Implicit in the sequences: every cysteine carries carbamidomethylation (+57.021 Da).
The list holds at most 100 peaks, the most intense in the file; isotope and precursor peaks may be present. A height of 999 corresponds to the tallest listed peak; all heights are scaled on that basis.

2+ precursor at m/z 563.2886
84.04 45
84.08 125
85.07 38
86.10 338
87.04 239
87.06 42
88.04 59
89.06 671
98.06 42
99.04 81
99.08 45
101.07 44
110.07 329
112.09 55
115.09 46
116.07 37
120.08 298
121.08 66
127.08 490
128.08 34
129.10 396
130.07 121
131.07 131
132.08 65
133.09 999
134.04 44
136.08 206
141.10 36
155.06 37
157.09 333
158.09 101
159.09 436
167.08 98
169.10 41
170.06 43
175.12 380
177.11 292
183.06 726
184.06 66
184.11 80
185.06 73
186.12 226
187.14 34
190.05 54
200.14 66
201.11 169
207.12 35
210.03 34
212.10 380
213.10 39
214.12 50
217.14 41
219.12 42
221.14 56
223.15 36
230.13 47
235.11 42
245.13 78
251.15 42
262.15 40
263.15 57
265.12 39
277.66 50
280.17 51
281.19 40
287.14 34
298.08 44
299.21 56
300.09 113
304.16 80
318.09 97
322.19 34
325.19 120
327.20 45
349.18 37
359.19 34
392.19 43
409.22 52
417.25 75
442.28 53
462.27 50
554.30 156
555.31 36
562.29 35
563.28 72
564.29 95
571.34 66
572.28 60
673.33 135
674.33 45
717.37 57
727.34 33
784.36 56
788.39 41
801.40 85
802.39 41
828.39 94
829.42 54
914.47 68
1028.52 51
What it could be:
- PNLQTYFSR, almost certain, 99%
PTMs: none
Calculated mass: 1124.5615 Da
Bonds covered: 8 of 8
Specificity: one end was not made by the enzyme
Residues whose order the peaks leave open: none
Ion assignments:
* 212.10 = b2
* 175.12 = y1
* 86.10 = imm. L/I
* 120.08 = imm. F
* 136.08 = imm. Y
* 554.30 = b5
* 673.33 = y5
* 325.19 = b3
* 158.09 = y1-17
* 801.40 = y6
* 184.11 = a2
* 245.13 = y2-17
* 914.47 = y7
* 121.08 = imm. F 13C
* 572.28 = y4
* 784.36 = y6-17
* 112.09 = imm. R-17
* 409.22 = y3
* 1028.52 = y8
* 84.04 = imm. Q-17
* 674.33 = y5 13C
* 101.07 = imm. Q
* 392.19 = y3-17
* 87.06 = imm. N
* 262.15 = y2
* 213.10 = b2 13C
* 555.31 = b5 13C

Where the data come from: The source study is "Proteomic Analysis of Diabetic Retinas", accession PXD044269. Sample species: Mus musculus. The study asks how diabetes changes the retinal proteome and O-glycoproteome in mice. Retinas from streptozotocin-induced diabetic and vehicle-treated control mice were taken 12 weeks after injection and analysed by global GeLC-MS/MS proteomics, with a separate O-glycan enriched workflow. The sample: strain: C57BL/6J; material: retina; extract: global proteome (no glycan enrichment). The proteins were cleaved with trypsin. Acquired on LTQ Orbitrap Velos with HCD.